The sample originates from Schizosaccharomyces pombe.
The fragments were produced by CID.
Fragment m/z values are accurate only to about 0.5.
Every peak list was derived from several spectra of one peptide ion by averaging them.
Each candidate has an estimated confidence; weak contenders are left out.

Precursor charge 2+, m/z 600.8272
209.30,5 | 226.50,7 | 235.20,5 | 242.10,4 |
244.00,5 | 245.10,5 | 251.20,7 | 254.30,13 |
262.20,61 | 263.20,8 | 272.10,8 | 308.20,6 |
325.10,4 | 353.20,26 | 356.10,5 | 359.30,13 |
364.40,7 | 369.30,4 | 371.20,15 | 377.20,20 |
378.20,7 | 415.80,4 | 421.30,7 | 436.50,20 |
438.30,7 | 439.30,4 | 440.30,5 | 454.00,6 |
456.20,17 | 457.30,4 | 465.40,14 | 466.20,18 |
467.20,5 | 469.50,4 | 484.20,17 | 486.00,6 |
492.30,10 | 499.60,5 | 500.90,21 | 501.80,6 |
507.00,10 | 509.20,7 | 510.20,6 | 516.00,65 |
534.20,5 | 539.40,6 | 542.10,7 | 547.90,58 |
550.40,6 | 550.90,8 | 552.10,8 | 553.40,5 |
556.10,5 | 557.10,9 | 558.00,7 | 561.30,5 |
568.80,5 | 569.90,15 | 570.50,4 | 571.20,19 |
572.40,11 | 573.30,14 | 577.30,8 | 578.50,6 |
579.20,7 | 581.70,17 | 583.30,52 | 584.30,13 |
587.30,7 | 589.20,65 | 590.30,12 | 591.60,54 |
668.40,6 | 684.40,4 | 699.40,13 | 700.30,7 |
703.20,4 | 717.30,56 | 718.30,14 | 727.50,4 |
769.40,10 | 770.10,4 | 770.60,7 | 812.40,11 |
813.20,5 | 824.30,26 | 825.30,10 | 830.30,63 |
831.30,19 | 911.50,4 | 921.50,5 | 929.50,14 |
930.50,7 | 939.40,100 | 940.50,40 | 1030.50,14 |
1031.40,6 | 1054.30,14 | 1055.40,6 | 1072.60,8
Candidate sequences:
- GITVLKPDDDK: very high, 99%
Mods: none; Theoretical neutral mass: 1199.6398 Da; Share of listed intensity explained: 59%; Backbone bonds with an ion: 8 of 10; Source protein: Probable proteasome subunit beta type-4 (SPAC31A2.04c, Q09720); Residues: 24-34; Species: Schizosaccharomyces pombe
Annotated peaks: 262.20: y2 +DK; 377.20: y3 +D; 492.30: y4 +D; 589.20: y5 +P; 717.30: y6 +K; 359.30: y6++; 830.30: y7 +L; 929.50: y8 +V; 465.40: y8++; 1030.50: y9 +T; 516.00: y9++; 272.10: b3 +GIT; 371.20: b4 +V; 484.20: b5 +L; 824.30: b8 +KPD; 939.40: b9 +D; 245.10: y2-NH3; 571.20: y5-H2O; 812.40: y7-H2O; 254.30: b3-H2O; 353.20: b4-H2O; 466.20: b5-H2O; 921.50: b9-H2O; 591.60: precursor-H2O++; 378.20: y3 iso1; 467.20: b5-H2O iso1; 590.30: y5 iso1; 718.30: y6 iso1; 825.30: b8 iso1; 831.30: y7 iso1; 930.50: y8 iso1; 940.50: b9 iso1; 1031.40: y9 iso1